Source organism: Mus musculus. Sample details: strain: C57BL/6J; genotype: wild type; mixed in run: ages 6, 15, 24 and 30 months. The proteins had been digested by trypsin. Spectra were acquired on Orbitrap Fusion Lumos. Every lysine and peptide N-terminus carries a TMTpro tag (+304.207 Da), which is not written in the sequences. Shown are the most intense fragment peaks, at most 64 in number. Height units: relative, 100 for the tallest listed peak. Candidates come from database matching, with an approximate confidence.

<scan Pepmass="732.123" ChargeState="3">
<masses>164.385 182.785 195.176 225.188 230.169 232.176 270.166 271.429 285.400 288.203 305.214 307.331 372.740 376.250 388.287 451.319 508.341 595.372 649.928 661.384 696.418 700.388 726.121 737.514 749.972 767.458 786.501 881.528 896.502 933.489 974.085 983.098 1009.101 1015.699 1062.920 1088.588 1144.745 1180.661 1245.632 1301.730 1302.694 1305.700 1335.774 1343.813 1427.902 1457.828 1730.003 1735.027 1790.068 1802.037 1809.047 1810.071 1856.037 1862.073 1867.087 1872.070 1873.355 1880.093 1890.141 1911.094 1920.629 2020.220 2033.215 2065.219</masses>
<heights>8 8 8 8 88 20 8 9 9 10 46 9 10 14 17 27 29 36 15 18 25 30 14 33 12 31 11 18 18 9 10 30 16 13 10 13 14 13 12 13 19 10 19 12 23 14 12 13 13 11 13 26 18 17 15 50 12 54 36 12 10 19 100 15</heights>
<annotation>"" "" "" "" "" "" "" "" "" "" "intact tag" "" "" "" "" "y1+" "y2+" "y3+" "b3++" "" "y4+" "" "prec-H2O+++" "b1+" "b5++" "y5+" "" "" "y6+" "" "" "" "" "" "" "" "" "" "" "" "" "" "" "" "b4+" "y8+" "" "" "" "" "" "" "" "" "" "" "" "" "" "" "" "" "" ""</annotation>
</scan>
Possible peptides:
1. KKEEATSGK - 99%
PTMs: only the fixed ones | Chemical formula: C72[13C]28H172N16[15N]8O28 | Backbone bonds with an ion: 7 of 8 | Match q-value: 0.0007 | Stretches of unproven order: K2-E3